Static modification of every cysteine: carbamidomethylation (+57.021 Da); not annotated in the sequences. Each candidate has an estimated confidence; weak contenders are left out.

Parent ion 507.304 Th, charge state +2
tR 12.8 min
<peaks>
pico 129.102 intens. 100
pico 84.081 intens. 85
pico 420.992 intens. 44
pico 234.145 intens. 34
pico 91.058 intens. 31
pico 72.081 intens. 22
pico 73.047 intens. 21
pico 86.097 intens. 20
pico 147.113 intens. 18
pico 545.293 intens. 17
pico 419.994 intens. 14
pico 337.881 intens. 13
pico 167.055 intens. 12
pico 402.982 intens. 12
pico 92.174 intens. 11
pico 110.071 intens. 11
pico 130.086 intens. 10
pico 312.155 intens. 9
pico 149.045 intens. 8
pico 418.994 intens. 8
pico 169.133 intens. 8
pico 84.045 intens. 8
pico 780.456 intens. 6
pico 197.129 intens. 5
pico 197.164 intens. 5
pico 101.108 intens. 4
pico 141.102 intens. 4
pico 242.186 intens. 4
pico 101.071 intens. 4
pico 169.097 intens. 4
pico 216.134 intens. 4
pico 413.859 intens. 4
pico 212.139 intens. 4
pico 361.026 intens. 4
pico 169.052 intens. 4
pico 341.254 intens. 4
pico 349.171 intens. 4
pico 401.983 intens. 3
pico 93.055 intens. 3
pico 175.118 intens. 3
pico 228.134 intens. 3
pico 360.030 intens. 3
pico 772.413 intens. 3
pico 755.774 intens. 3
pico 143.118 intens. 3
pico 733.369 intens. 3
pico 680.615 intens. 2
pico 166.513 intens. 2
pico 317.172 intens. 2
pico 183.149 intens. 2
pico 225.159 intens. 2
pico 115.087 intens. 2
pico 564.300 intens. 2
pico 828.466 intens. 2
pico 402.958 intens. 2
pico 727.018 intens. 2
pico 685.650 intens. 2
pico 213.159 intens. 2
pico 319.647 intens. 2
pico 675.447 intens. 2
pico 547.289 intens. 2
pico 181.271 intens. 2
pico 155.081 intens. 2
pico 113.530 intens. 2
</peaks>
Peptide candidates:
1) KLVQPVDSK (very strong, 99%)
Formula: C45H80N12O14; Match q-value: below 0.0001; Taxon: Aliivibrio salmonicida; Observed mass: 1012.593 Da; Stretches of unproven order: K1-L2, P5-V6
Explained peaks: 129.10 = y1-H2O, 84.08 = K-NH3 immonium, 234.15 = y2, 72.08 = V immonium, 86.10 = L/I immonium, 147.11 = y1, 545.29 = y5, 130.09 = y1-NH3, 312.16 = internal PVD, 84.05 = Q-NH3 immonium, 780.46 = b7, 101.11 = a1, 242.19 = b2, 101.07 = Q immonium, 216.13 = y2-H2O, 341.25 = b3, 349.17 = y3, 772.41 = y7, 225.16 = b2-NH3

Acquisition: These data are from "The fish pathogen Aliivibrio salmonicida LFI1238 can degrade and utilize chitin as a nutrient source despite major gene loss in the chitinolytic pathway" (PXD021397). organism=Aliivibrio salmonicida LFI1238. Recorded for this sample: strain: LFI1238; medium: minimal medium with 1% beta-chitin as sole carbon source; time: mid-exponential phase. Protease for the digest: trypsin. The instrument in this experiment was Q Exactive; ions were fragmented by HCD.